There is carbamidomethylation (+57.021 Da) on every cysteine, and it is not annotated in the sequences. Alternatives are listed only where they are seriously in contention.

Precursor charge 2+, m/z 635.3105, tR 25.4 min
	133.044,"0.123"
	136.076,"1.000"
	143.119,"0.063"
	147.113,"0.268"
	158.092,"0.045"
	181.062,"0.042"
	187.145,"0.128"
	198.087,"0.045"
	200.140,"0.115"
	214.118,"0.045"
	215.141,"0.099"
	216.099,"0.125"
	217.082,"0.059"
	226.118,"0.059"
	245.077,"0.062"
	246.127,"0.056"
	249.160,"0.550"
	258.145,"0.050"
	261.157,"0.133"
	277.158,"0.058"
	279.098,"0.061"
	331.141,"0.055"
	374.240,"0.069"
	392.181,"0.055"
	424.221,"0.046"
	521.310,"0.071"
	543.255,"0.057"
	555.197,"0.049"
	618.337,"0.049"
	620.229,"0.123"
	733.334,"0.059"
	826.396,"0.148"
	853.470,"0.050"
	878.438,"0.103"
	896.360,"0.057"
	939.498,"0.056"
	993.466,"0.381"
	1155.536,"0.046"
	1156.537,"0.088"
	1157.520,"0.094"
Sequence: LYDENNFLNK
Confidence: secure, 99%
Modifications: none; Precursor mass error: +2.1 ppm; Cleavages seen: 7 of 9; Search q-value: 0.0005; Order not shown by the fragments: E4-N6
Peak identities: 136.076 imm Y, 147.113 y1, 217.082 int DE-CO, 245.077 int DE, 249.160 a2, 261.157 y2, 277.158 b2, 279.098 int YD, 374.240 y3, 392.181 b3, 521.310 y4, 878.438 y7, 993.466 y8, 1156.537 y9

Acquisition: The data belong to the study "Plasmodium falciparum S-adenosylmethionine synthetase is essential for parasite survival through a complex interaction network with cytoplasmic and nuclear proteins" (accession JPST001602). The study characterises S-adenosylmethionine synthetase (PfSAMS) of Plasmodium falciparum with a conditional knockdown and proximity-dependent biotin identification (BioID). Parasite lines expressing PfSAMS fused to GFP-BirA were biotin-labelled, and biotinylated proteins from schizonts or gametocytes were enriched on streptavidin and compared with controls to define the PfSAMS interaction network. Sample conditions: organism: Plasmodium falciparum; strain: NF54; extract: streptavidin pull-down of biotinylated proteins; method: nanoLC-MS/MS Orbitrap Exploris 480 DDA positive mode. Peptides were produced with trypsin as the protease. Fragmentation = HCD.